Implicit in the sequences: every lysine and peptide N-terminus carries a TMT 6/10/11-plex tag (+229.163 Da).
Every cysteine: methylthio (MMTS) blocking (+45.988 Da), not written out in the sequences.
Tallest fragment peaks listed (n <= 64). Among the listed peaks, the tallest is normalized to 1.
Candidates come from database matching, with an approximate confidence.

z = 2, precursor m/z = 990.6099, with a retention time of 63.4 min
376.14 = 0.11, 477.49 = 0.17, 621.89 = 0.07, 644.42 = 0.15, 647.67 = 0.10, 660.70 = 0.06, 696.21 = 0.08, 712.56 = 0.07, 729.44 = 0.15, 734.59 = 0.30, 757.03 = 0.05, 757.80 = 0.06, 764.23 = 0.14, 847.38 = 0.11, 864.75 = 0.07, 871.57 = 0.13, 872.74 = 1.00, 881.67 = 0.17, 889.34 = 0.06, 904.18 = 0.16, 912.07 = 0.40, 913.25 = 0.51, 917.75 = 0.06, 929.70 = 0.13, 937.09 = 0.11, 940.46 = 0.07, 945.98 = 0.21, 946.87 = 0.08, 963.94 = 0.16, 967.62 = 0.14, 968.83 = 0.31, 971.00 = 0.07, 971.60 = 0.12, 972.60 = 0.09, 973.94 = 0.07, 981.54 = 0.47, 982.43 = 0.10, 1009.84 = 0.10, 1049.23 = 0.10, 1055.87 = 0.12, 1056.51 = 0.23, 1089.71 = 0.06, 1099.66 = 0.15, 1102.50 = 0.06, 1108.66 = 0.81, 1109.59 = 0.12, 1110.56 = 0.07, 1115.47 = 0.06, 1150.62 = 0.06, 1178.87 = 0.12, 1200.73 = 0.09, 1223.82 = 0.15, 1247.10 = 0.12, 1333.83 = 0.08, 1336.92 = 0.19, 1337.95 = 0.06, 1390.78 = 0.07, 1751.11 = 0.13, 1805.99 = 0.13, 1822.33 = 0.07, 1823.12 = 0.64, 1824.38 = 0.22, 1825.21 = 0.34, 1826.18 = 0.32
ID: GKLDVQFSGLTK
P(correct): 99%
Theoretical neutral mass: 1979.2024 Da
Error: +1.4 ppm
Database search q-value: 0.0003
Taxon: Homo sapiens
Observed mass: 1979.205 Da
Order not shown by the fragments: G1-K2
Peak assignments: 872.74 [b4], 1108.66 [y8], 981.54 [parent-18(2+)], 734.59 [y5], 1336.92 [y10], 477.49 [y2], 881.67 [y6], 1223.82 [y9], 1099.66 [b6], 644.42 [b2], 1247.10 [b7], 1109.59 [y8 isotope], 971.60 [b5], 376.14 [y1], 647.67 [y4], 1009.84 [y7], 972.60 [b5 isotope], 696.21 [b9(2+)], 1333.83 [b8], 1390.78 [b9], 864.75 [y6-17], 1337.95 [y10 isotope], 757.80 [b3]

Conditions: Sample organism: Homo sapiens. Sample conditions: material: decellularised tumour scaffold; clinical group: myxoid liposarcoma. Digested with trypsin. The peptide ions were fragmented by CID; the mass spectrometer was Orbitrap Fusion. Fragment masses are of low resolution, good to about 0.5 m/z.